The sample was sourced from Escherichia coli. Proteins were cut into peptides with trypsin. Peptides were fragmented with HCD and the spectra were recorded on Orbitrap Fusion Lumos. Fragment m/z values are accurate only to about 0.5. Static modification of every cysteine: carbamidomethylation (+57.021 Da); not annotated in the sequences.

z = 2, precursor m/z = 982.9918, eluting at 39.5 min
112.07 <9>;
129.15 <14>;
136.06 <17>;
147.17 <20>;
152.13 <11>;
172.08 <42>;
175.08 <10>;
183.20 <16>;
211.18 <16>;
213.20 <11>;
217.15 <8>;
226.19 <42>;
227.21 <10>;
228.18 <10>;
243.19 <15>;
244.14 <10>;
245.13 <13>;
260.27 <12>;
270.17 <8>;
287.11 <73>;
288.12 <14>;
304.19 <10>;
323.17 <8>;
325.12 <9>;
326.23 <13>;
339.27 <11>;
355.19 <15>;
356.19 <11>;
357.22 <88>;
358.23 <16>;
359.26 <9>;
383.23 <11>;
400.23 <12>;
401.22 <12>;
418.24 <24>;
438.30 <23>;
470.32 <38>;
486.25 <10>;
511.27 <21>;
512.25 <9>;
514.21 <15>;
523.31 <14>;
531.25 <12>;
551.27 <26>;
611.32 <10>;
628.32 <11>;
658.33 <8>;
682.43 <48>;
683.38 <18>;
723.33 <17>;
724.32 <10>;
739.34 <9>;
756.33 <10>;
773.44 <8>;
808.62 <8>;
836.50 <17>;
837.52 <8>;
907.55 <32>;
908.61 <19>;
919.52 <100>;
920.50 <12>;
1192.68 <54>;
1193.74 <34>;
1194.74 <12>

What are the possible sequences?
{"NGDMLNQPSTPQPDIPLK": "99%"}

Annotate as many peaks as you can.
  129.15 y1-18
  147.17 y1
  172.08 b2
  243.19 y2-17
  260.27 y2
  270.17 b3-17
  287.11 b3
  339.27 y3-18
  357.22 y3
  358.23 y3 isotope
  400.23 b4-18
  401.22 b4-17
  418.24 b4
  470.32 y4
  514.21 b5-17
  531.25 b5
  628.32 b6-17
  682.43 y6
  683.38 y6 isotope
  756.33 b7-17
  773.44 b7
  907.55 y8
  908.61 y8 isotope
  1192.68 y11
  1193.74 y11 isotope

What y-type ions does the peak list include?
y1, y2, y3, y4, y6, y8 and y11.

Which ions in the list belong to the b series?
b2, b3, b4, b5 and b7.

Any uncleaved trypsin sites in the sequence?
Missed sites: 0.

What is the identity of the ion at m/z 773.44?
At m/z 773.44: b7, corresponding to the first 7 residues (NGDMLNQ), charge 1+.